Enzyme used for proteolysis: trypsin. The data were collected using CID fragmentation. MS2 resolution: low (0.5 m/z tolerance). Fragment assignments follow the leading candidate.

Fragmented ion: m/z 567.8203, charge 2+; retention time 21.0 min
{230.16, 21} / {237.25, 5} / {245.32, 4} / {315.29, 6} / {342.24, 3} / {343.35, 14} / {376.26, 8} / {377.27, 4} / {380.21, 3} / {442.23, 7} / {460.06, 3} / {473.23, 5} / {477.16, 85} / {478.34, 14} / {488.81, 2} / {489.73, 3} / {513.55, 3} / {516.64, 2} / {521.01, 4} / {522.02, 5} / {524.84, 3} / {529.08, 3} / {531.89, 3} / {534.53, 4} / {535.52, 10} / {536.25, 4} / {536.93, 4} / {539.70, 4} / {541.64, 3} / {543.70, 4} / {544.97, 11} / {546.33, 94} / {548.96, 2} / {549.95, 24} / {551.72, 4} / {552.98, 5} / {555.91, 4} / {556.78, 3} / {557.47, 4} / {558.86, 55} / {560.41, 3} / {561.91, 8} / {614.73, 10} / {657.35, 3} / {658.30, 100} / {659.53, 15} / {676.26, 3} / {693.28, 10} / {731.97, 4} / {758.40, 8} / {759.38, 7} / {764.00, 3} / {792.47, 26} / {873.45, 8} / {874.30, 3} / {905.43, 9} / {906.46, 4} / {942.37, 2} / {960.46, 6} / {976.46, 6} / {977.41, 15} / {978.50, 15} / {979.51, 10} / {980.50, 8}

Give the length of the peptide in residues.
8 residues in total.

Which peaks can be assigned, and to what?
  230.16 y4-H2O++
  315.29 a1
  343.35 b1
  376.26 y3
  442.23 b2
  477.16 y4
  478.34 y4 M+1
  558.86 precursor-H2O++
  658.30 b4
  676.26 y6-NH3
  693.28 y6
  792.47 y7
  873.45 b6
  874.30 b6 M+1
  960.46 b7

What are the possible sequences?
[TMT6plex]-IVTDTNSR
Chance of being right: 0.99